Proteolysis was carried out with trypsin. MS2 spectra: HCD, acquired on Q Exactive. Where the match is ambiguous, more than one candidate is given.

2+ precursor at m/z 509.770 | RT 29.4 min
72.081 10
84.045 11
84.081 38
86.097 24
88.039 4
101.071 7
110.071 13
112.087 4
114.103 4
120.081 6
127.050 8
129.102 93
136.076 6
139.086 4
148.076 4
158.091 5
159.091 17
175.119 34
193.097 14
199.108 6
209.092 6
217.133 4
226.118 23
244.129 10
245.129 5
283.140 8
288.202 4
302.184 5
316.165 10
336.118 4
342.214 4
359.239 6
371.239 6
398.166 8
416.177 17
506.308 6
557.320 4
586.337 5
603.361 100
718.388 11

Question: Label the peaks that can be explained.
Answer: 175.119 = y1 +R | 288.202 = y2 +L | 359.239 = y3 +A | 506.308 = y4 +F | 603.361 = y5 +P | 302.184 = y5(2+) | 718.388 = y6 +D | 416.177 = b4 | 158.091 = y1-NH3 | 342.214 = y3-NH3 | 586.337 = y5-NH3 | 283.140 = b3-H2O | 398.166 = b4-H2O | 217.133 = internal-PF-CO | 244.129 = internal-DK | 245.129 = internal-PF | 316.165 = internal-PFA | 84.081 = imm(K-NH3) | 86.097 = imm(L/I) | 88.039 = imm(D) | 112.087 = imm(R-NH3) | 120.081 = imm(F)

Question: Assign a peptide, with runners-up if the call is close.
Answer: GDKDPFALR
Confidence: 99%
Competing matches: none